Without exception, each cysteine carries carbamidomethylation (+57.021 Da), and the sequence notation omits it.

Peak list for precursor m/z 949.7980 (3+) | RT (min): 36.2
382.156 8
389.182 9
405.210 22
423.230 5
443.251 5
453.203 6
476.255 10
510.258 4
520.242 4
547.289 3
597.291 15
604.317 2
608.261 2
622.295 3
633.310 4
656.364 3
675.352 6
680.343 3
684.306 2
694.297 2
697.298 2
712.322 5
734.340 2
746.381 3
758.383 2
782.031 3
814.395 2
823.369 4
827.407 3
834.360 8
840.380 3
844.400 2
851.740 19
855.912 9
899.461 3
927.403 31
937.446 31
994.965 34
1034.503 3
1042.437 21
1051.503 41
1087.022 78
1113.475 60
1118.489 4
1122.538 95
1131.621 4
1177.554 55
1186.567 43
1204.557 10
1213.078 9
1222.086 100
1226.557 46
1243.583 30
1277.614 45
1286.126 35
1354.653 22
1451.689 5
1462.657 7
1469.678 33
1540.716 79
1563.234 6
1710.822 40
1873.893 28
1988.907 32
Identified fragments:
423.230,y3 +FEK
510.258,y4 +S
597.291,y5 +S
712.322,y6 +D
840.380,y7 +Q
927.403,y8 +S
1042.437,y9 +D
1113.475,y10 +A
1226.557,y11 +I
1354.653,y12 +K
1469.678,y13 +D
1540.716,y14 +A
827.407,y15(2+) +I
1710.822,y16 +G
855.912,y16(2+)
1873.893,y17 +Y
937.446,y17(2+)
1988.907,y18 +D
994.965,y18(2+)
1051.503,y19(2+) +I
1087.022,y20(2+) +A
1122.538,y21(2+) +A
1186.567,y22(2+) +Q
1222.086,y23(2+) +A
1286.126,y24(2+) +Q
405.210,b3 +YLQ
476.255,b4 +A
604.317,b5 +Q
675.352,b6 +A
746.381,b7 +A
1213.078,b23(2+)
694.297,y6-H2O
1451.689,y13-H2O
1177.554,b11-NH3
1204.557,b23-NH3(2+)
1277.614,b24-H2O(2+)
Best hit: YLQAQAAIDYGIADKIADSQDSSFEK
Posterior probability: 99%
Modified residues: none
Molecular formula: C125H191N31O45
Calculated mass: 2846.3610 Da
Error: +3.9 ppm
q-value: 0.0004
Precursor neutral mass: 2846.372 Da

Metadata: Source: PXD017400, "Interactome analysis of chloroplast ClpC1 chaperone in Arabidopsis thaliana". The material is from Arabidopsis thaliana. Sample conditions: material: rosette leaf, StrepTactin affinity eluate. Proteolysis: trypsin. Measurements were performed with Q Exactive as the instrument.